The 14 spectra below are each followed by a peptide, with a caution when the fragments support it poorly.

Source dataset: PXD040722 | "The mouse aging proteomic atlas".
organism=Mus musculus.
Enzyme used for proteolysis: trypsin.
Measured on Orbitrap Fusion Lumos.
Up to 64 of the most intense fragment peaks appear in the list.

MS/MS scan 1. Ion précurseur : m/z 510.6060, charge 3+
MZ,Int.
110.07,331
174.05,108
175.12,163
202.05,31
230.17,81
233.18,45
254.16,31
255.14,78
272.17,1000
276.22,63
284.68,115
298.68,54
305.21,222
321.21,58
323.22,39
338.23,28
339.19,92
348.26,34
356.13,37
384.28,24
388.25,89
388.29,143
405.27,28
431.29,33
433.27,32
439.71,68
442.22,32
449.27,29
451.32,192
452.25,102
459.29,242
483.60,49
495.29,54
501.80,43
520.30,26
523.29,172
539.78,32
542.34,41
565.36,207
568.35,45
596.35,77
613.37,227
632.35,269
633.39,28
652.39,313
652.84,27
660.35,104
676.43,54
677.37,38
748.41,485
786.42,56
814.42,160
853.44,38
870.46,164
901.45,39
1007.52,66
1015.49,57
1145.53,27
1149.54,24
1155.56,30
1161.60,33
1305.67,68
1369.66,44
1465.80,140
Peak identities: 110.07 (imm(H)), 652.39 (y3+), 632.35 (a3+), 459.29 (b2-CH4SO+), 305.21 (intact tag), 565.36 (y2+), 451.32 (y1+), 523.29 (b2+), 870.46 (y4+), 814.42 (b4-CH4SO+), 660.35 (b3+), 452.25 (b1+), 596.35 (b3-CH4SO+), 439.71 (b4++), 1007.52 (y5+), 1015.49 (b6-CH4SO+), 495.29 (a2+), 901.45 (b5-CH4SO+), 853.44 (y4-NH3+), 539.78 (y6++)
Best candidate: (tmtpro)-M(ox)AHW(diox)SNK(tmtpro)
Confidence in the match: 0.90
Competing matches: none in contention
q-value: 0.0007

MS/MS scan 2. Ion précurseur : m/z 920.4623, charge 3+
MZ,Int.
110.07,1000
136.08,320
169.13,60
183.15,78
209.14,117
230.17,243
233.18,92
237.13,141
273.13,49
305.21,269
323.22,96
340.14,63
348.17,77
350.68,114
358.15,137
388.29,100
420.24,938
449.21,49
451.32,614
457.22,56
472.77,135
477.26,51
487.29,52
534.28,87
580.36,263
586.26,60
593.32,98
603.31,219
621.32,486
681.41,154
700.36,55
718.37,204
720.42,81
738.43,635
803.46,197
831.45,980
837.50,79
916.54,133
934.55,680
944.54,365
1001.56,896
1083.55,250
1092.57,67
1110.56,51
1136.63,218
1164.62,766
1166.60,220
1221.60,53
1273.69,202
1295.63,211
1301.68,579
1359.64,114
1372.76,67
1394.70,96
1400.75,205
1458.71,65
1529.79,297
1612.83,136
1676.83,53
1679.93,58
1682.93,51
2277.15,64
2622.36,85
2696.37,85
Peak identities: 110.07 (imm(H)), 831.45 (b6+), 420.24 (b1+), 1001.56 (b8+), 1164.62 (b9+), 934.55 (y6+), 738.43 (y4+), 451.32 (y1+), 1301.68 (b10+), 621.32 (b4+), 944.54 (b7+), 136.08 (imm(Y)), 1529.79 (b12+), 305.21 (intact tag), 580.36 (y2+), 1083.55 (y7+), 603.31 (b4-H2O+), 1136.63 (a9+), 1295.63 (y9-CH4SO+), 1400.75 (b11+), 718.37 (b5+), 1273.69 (a10+), 803.46 (a6+), 681.41 (y3+), 237.13 (int(HV)), 358.15 (int(GYH)), 1612.83 (b13-CH4SO+), 916.54 (y6-H2O+), 209.14 (int(HV-CO)), 1359.64 (y9+), 593.32 (a4+), 1394.70 (y10-CH4SO+), 534.28 (b3+), 720.42 (y4-H2O+), 837.50 (y5+), 1372.76 (a11+), 457.22 (int(GYHV)), 700.36 (b5-H2O+), 1676.83 (b13+), 477.26 (b2+)
Best candidate: [+304.2071]-N[+0.9840]GGSPIIGYHVEM[+15.9949]C[+45.9877]PVGTEK[+304.2071]
Confidence in the match: 0.90
Competing matches: none in contention

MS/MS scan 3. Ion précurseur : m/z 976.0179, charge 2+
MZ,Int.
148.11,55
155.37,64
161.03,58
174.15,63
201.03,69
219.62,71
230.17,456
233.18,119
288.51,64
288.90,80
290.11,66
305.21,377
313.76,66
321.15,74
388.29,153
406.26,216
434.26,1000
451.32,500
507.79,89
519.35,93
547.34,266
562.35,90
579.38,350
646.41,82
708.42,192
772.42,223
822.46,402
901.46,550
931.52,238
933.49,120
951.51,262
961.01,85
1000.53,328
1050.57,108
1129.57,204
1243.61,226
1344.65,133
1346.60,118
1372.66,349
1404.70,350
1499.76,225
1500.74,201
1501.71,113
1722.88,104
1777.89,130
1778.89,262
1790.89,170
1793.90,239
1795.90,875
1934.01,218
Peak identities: 434.26 (b1+), 901.46 (b5+), 451.32 (y1+), 822.46 (y4+), 305.21 (intact tag), 579.38 (y2+), 1404.70 (y9+), 1372.66 (b9+), 1000.53 (b6+), 547.34 (b2+), 951.51 (y5+), 1243.61 (b8+), 1499.76 (y10-H2O+), 772.42 (b4+), 406.26 (a1+), 1129.57 (b7+), 708.42 (y3+), 1344.65 (a9+), 933.49 (y5-H2O+), 1050.57 (y6+), 519.35 (a2+), 562.35 (y2-NH3+)
Best candidate: (tmtpro)-ELE(-h2o)NEVENEQK(tmtpro)
Confidence in the match: 0.85
Competing matches: none in contention
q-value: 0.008

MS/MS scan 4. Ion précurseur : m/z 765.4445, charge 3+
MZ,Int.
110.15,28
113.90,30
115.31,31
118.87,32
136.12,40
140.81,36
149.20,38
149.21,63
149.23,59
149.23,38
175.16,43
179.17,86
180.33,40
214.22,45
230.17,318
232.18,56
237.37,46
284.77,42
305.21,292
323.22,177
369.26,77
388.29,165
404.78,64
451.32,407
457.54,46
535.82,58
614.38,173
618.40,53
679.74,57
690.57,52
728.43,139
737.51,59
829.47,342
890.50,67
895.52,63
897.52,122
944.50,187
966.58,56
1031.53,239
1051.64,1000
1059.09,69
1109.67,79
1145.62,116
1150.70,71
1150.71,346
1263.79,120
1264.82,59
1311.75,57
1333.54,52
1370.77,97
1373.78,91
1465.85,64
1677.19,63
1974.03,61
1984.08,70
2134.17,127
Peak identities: 1051.64 (b4+), 451.32 (y1+), 1150.71 (b5+), 829.47 (y4+), 305.21 (intact tag), 1031.53 (y6+), 944.50 (y5+), 614.38 (y2+), 728.43 (y3+), 1263.79 (b6+), 369.26 (b1++), 404.78 (b2++), 1465.85 (b8+), 737.51 (b1+)
Best candidate: (tmtpro)-K(tmtpro)AQDVISN(deam)TNYK(tmtpro)
Confidence in the match: 0.99
Competing matches: none in contention
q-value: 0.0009

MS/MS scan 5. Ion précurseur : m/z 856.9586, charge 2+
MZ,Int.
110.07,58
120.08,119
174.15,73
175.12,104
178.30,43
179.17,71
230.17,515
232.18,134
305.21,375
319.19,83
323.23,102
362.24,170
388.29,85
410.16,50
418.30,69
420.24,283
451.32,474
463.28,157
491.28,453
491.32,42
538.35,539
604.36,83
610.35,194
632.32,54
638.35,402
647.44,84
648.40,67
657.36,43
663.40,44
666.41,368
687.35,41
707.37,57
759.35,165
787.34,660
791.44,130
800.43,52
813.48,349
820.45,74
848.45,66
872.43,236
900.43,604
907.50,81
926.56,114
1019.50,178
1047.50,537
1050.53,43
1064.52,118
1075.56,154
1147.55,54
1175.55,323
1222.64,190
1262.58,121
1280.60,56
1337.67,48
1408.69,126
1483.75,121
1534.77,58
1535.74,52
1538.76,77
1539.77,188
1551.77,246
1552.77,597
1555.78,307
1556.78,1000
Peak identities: 787.34 (b4+), 900.43 (b5+), 538.35 (y2+), 1047.50 (b6+), 451.32 (y1+), 491.28 (b2+), 638.35 (b3+), 305.21 (intact tag), 666.41 (y3+), 813.48 (y4+), 1175.55 (b7+), 872.43 (a5+), 610.35 (a3+), 1019.50 (a6+), 362.24 (b1+), 759.35 (a4+), 463.28 (a2+), 1075.56 (y6+), 1262.58 (b8+), 120.08 (imm(F)), 926.56 (y5+), 648.40 (y3-H2O+), 1147.55 (a7+), 410.16 (int(FC[+45.9877]L))
Best candidate: [+304.2071]-GEFC[+45.9877]LFQSK[+304.2071]
Confidence in the match: 0.90
Competing matches: none in contention

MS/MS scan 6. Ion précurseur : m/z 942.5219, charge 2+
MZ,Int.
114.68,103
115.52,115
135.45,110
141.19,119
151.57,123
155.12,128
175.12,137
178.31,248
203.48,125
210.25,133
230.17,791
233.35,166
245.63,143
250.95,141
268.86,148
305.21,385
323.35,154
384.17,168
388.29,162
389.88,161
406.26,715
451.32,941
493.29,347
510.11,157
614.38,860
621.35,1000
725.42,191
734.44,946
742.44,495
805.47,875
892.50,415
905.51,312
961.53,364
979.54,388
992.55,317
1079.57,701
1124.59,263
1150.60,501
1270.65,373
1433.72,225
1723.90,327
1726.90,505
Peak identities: 621.35 (b3+), 734.44 (b4+), 451.32 (y1+), 805.47 (b5+), 614.38 (y2+), 406.26 (b1+), 1079.57 (y6+), 1150.60 (y7+), 742.44 (y3+), 892.50 (b6+), 979.54 (b7+), 305.21 (intact tag), 1270.65 (b9+), 961.53 (b7-H2O+), 493.29 (b2+), 905.51 (y4+), 1124.59 (b8-H2O+), 1433.72 (b10+), 725.42 (y3-NH3+)
Best candidate: (tmtpro)-TSQLASSYQYK(tmtpro)
Confidence in the match: 0.99
Competing matches: none in contention
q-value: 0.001

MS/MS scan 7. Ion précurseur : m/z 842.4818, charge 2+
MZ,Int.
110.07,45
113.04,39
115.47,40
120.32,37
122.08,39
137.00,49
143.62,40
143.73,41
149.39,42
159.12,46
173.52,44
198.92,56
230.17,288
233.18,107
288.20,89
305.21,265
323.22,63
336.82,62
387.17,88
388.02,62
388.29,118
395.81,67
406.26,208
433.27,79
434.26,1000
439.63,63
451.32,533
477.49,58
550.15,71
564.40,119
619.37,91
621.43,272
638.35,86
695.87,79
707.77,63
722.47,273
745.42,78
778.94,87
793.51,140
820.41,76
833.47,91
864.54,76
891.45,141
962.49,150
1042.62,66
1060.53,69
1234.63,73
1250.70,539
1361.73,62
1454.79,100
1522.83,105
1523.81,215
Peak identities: 434.26 (b1+), 1250.70 (y9+), 451.32 (y1+), 722.47 (y4+), 621.43 (y3+), 305.21 (intact tag), 406.26 (a1+), 962.49 (b6+), 891.45 (b5+), 793.51 (y5+), 564.40 (y2+), 833.47 (p-H2O++), 387.17 (int(PAW(diox))), 820.41 (b4+), 864.54 (y6+)
Best candidate: (tmtpro)-EPAW(diox)AATGLK(tmtpro)
Confidence in the match: 0.85
Competing matches: none in contention
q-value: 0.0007

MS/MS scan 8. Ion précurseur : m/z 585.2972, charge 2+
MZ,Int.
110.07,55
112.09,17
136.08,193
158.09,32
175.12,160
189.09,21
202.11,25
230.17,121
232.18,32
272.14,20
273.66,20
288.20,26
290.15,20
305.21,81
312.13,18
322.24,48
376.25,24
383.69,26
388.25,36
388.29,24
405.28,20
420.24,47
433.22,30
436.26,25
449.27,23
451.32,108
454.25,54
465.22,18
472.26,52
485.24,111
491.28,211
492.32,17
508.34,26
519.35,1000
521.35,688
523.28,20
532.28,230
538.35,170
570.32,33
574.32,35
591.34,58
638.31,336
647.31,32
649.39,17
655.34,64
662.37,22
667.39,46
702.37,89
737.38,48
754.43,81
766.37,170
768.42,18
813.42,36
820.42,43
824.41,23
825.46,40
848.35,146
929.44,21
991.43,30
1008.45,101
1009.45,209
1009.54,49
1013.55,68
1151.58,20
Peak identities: 638.31 (b2+), 532.28 (y5+), 175.12 (y1+), 305.21 (intact tag), 737.38 (b3+), 158.09 (y1-NH3+), 647.31 (y6+), 433.22 (y4+), 824.41 (b4+), 272.14 (y2-NH3+), 523.28 (b1+), 112.09 (imm(R-NH3))
Best candidate: (tmtpro)-W(diox)DVSGNR
Confidence in the match: 0.90
Competing matches: none in contention
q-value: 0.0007

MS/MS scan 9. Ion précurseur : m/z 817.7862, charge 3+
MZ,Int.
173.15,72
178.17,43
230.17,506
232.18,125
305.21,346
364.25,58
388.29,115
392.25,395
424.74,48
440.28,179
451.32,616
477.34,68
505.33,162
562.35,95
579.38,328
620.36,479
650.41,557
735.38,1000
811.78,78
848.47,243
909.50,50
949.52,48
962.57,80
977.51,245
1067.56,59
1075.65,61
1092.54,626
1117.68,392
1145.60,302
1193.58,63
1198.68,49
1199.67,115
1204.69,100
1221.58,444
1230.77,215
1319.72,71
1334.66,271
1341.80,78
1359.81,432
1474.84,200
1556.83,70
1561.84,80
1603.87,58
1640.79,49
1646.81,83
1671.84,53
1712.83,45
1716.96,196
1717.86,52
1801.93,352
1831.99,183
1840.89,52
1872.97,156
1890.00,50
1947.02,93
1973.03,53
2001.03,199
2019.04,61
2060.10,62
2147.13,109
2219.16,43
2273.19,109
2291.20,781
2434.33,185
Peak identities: 735.38 (b4+), 451.32 (y1+), 620.36 (b3+), 392.25 (b1+), 305.21 (intact tag), 977.51 (b6+), 848.47 (b5+), 1474.84 (y9+), 2001.03 (b14+), 1716.96 (y11+), 1831.99 (y12+), 1199.67 (y7-H2O+), 811.78 (p-H2O+++), 2060.10 (y14+), 1603.87 (y10+), 364.25 (a1+), 1973.03 (a14+), 949.52 (a6+)
Best candidate: (tmtpro)-SEVDLERTFTFR(me)NSK(tmtpro)
Confidence in the match: 0.20
Competing matches: (tmtpro)-SEVDLER(me)TFTFRNSK(tmtpro), 0.15

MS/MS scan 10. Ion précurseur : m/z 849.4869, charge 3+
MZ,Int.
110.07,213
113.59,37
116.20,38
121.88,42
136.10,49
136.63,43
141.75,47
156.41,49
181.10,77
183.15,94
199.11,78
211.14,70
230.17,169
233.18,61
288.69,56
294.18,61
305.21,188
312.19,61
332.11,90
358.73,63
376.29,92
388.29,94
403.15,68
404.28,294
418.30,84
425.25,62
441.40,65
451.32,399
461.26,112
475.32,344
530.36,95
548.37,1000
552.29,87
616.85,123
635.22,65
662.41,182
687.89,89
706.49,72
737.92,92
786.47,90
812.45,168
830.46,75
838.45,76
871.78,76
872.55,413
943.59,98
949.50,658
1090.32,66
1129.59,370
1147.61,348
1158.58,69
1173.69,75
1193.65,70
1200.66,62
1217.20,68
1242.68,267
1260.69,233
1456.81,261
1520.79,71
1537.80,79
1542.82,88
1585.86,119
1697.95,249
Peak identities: 548.37 (y2+), 949.50 (b6+), 872.55 (y5+), 451.32 (y1+), 1129.59 (b8-H2O+), 1147.61 (b8+), 475.32 (b2+), 404.28 (b1+), 1242.68 (b9-H2O+), 1456.81 (b11-H2O+), 1260.69 (b9+), 110.07 (imm(H)), 305.21 (intact tag), 662.41 (y3+), 812.45 (b5+), 1585.86 (b12-H2O+), 943.59 (y6+), 530.36 (y2-H2O+), 183.15 (int(PL-CO)), 376.29 (a1+), 199.11 (int(PT)), 181.10 (int(PT-H2O)), 1173.69 (y8+), 211.14 (int(PL)), 294.18 (int(PTL-H2O)), 312.19 (int(PTL))
Best candidate: (tmtpro)-VAPE(-h2o)EHPTLLTEAPLNPK(tmtpro)
Confidence in the match: 0.45
Competing matches: (tmtpro)-VAPEE(-h2o)HPTLLTEAPLNPK(tmtpro), 0.45

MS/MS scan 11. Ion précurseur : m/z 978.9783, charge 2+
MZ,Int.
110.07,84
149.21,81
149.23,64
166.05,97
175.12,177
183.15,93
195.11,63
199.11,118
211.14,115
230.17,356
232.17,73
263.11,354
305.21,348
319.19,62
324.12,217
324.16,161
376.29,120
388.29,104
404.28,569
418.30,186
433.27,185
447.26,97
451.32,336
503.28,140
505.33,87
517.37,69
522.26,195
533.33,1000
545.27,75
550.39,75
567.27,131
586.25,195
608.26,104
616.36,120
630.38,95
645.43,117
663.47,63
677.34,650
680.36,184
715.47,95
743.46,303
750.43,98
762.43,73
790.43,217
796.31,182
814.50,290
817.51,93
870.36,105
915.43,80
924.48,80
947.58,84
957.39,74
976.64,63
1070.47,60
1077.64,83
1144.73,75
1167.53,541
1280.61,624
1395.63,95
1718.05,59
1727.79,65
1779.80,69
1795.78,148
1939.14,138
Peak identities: 677.34 (b3+), 1280.61 (y11+), 1167.53 (y10+), 305.21 (intact tag), 790.43 (b4+), 324.12 (y2+), 433.27 (b1+), 796.31 (y6-NH3+), 175.12 (y1+), 870.36 (y7+), 1395.63 (y12+), 545.27 (int(PISGW[+3.9949])), 957.39 (y8+), 762.43 (a4+), 1070.47 (y9+)
Best candidate: [+304.2071]-QEDIPISGW[+3.9949]AVEC[+45.9877]R
Confidence in the match: 0.35
Competing matches: none in contention

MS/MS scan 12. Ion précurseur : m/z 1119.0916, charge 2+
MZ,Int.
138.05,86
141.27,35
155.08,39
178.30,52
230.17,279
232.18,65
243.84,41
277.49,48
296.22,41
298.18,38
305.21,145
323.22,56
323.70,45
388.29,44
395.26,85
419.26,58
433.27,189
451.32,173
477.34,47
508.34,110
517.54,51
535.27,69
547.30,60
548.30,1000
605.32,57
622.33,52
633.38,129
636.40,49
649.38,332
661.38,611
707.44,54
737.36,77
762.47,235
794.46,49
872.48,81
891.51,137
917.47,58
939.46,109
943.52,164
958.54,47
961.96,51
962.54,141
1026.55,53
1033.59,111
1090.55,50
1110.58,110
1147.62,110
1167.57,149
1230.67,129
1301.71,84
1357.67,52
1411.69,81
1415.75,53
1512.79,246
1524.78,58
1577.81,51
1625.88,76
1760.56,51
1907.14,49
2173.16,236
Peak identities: 548.30 (b2+), 661.38 (b3+), 649.38 (y3+), 1512.79 (y12-CH4SO+), 762.47 (y4+), 433.27 (b1+), 451.32 (y1+), 943.52 (b6+), 305.21 (intact tag), 962.54 (y6+), 891.51 (y5+), 1230.67 (y9-CH4SO+), 633.38 (a3+), 1033.59 (y7+), 1110.58 (p-NH3++), 872.48 (b5+), 1625.88 (y13-CH4SO+), 1026.55 (b7-CH4SO+), 1415.75 (y11-CH4SO+), 1090.55 (b7+)
Best candidate: (tmtpro)-QDLPNAM(ox)NAAEITD(-h2o)K(tmtpro)
Confidence in the match: 0.75
Competing matches: (tmtpro)-QDLPNAM(ox)NAAEIT(-h2o)DK(tmtpro), 0.15

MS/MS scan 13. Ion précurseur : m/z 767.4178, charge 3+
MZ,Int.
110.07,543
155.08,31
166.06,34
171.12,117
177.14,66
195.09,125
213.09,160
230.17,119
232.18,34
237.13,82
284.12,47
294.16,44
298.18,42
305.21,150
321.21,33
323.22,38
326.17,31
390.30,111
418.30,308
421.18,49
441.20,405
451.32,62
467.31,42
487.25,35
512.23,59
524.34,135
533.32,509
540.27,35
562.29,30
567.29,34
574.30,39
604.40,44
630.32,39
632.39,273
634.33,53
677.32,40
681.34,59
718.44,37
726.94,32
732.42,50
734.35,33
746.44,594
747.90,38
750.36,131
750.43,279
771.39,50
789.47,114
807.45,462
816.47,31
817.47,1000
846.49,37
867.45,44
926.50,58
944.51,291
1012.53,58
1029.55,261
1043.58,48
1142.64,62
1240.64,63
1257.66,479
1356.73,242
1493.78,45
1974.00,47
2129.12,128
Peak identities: no assignments
Best candidate: unassigned

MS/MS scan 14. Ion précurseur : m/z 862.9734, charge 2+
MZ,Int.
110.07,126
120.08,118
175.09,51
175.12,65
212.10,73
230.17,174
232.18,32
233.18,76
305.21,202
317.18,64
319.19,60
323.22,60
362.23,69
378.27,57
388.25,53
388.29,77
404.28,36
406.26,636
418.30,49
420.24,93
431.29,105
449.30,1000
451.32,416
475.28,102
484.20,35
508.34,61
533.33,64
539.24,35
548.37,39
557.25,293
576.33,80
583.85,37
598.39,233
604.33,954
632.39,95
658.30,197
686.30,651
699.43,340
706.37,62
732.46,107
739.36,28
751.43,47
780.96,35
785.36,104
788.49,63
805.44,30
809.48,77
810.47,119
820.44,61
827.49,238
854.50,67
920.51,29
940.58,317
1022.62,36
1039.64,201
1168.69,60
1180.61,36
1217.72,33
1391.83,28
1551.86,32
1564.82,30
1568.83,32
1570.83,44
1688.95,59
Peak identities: 686.30 (b3+), 406.26 (b1+), 451.32 (y1+), 699.43 (y3+), 940.58 (y5+), 557.25 (b2+), 827.49 (y4+), 598.39 (y2+), 305.21 (intact tag), 1039.64 (y6+), 658.30 (a3+), 810.47 (y4-NH3+), 120.08 (imm(F)), 785.36 (b4+), 576.33 (y7-NH3++), 809.48 (y4-H2O+), 1168.69 (y7+), 378.27 (a1+), 1022.62 (y6-NH3+), 539.24 (b2-H2O+)
Best candidate: [+304.2071]-TC[+47.9847]EVLQTFK[+304.2071]
Confidence in the match: 0.40
Competing matches: none in contention